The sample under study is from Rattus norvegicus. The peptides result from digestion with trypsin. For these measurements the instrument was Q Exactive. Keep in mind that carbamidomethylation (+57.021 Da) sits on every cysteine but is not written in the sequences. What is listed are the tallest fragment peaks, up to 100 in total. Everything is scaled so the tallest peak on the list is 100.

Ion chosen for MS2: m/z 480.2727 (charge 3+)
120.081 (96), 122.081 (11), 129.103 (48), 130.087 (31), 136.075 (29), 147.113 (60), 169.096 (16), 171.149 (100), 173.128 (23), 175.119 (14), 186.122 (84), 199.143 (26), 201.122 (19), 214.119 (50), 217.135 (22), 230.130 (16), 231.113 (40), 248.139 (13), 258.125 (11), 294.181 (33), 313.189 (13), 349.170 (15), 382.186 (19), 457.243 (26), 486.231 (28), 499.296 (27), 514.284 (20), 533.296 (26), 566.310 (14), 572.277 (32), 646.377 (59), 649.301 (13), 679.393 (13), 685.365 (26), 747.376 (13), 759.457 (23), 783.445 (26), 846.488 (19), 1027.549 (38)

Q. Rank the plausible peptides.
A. VVNVPFHLALSDK
ID confidence: confident

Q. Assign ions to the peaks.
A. Imm-F 120.081, y1-H2O+ 129.103, y1-NH3+ 130.087, y1+ 147.113, a2+ 171.149, internal LS-CO 173.128, internal VN-CO 186.122, b2+ 199.143, internal LS 201.122, internal VN 214.119, b3+ 313.189, y3+ 349.170, internal PFH 382.186, y8-NH3++ 457.243, y9++ 514.284, y5+ 533.296, internal PFHLA 566.310, y6+ 646.377, internal PFHLAL 679.393, y7+ 783.445, y9+ 1027.549

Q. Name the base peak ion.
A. Assignment for m/z 171.149: a2+, i.e. the first 2 residues (VV), charge 1+, minus CO.

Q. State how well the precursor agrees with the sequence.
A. Error -1.2 ppm vs. calculated m/z 480.2733.

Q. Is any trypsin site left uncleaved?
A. None.

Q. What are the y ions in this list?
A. y1, y3, y5, y6, y7 and y9.